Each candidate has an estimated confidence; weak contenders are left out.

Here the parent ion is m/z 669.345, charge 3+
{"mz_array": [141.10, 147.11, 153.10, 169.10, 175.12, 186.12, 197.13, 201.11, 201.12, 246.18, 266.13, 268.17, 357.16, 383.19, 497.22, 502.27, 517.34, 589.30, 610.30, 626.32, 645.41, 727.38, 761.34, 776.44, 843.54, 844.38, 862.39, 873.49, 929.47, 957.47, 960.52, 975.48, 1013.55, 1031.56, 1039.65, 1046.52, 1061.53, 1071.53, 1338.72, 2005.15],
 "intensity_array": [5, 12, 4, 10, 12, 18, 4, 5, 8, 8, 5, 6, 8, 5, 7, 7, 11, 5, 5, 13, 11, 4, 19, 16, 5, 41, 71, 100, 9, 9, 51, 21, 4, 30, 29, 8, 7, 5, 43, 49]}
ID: KSGSAASGDTLASPMQGTIVK
ID confidence: secure
Modifications: none | Molecular formula: C83H144N24O31S | Theoretical neutral mass: 2005.0150 Da | Cleavages seen: 11 of 20 | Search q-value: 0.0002 | Species: Streptomyces rimosus | Precursor neutral mass: 2005.013 Da | Residues whose order the peaks leave open: K1-A6, G8-D9, M15-Q16, G17-I19
Peak annotations:
- 147.11: y1
- 246.18: y2
- 357.16: int PMQ
- 502.27: b6
- 517.34: y5
- 589.30: b7
- 761.34: b9
- 776.44: y7
- 844.38: b10-H2O
- 862.39: b10
- 873.49: y8
- 957.47: b11-H2O
- 960.52: y9
- 975.48: b11
- 1013.55: y10-H2O
- 1031.56: y10
- 1046.52: b12

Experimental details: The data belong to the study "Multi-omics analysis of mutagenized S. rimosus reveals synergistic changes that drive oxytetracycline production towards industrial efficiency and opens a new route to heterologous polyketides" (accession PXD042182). The sample was sourced from Streptomyces rimosus subsp. rimosus. Multi-omics comparison of wild-type Streptomyces rimosus with a classical-mutagenesis oxytetracycline hyperproducer, and a derivative in which the oxytetracycline cluster was deleted, grown in mannitol minimal medium. Label-free proteomes were taken during the oxytetracycline production phase (24 h) in biological triplicates. The runs here are MaxQuant peak-list partitions that each contain spectra from all samples. Conditions of this sample: material: cells. Digest: trypsin. Instrument used: Q Exactive HF. Fragment m/z values are singly charged equivalents where a charge could be assigned, and as recorded otherwise.